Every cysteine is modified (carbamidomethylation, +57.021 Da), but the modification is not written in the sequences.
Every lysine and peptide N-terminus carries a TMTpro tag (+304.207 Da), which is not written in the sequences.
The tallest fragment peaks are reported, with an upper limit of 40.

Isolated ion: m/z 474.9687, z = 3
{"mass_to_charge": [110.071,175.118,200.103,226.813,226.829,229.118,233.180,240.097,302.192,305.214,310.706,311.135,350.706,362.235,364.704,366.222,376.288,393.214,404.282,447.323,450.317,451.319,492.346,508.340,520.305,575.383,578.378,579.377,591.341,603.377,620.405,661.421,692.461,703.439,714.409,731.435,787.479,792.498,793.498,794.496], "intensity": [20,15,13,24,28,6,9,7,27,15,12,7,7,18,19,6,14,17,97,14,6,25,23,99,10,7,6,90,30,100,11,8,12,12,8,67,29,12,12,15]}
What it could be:
1) VAQQLAGK: high, 99%
Elemental formula: C51[13C]14H113N13[15N]4O17 | Calculated mass: 1421.8851 Da | Matched intensity: 60% | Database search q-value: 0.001 | Neutral mass: 1421.884 Da | Order not shown by the fragments: A2-Q3
Peak assignments: 603.377 [b3] | 508.340 [y2] | 404.282 [b1] | 579.377 [y3] | 731.435 [b4] | 451.319 [y1] | 305.214 [intact tag] | 447.323 [a2] | 376.288 [a1] | 200.103 [internal AQ] | 703.439 [a4] | 692.461 [y4] | 714.409 [b4-17] | 575.383 [a3]

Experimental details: The digestion used trypsin. Mass spectrometer: Orbitrap Fusion Lumos.